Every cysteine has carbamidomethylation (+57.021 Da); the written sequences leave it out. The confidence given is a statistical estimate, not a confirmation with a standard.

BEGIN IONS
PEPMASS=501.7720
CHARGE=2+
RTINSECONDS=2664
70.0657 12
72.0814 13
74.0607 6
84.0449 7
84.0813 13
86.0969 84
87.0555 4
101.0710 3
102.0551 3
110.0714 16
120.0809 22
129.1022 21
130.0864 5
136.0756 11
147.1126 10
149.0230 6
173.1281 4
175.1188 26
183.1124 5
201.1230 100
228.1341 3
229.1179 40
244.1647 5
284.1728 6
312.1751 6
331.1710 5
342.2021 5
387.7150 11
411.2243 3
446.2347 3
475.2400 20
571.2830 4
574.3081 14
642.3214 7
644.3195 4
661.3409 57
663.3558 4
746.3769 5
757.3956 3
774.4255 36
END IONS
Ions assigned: 175.1188 [y1], 312.1751 [y2], 475.2400 [y3], 574.3081 [y4], 661.3409 [y5], 331.1710 [y5^2+], 774.4255 [y6], 387.7150 [y6^2+], 229.1179 [b2], 342.2021 [b3], 644.3195 [y5-NH3], 757.3956 [y6-NH3], 411.2243 [b4-H2O], 201.1230 [a2], 72.0814 [imm V], 86.0969 [imm L/I], 110.0714 [imm H], 136.0756 [imm Y]
Sequence: DILSVYHR
Confidence: 99%
Modifications: none
Chemical formula: C45H71N13O13
Share of listed intensity explained: 74%
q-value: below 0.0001
From protein: Apolipophorins (100120378, A0A7M7G5E8)
Order not shown by the fragments: D1-I2

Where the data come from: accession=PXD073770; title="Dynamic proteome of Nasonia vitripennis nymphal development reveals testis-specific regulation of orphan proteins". Organism of origin: Nasonia vitripennis. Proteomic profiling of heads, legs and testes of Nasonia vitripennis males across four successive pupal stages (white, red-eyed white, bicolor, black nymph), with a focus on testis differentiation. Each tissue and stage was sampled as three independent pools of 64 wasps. Proteins were digested with trypsin. MS/MS acquired on Q Exactive HF.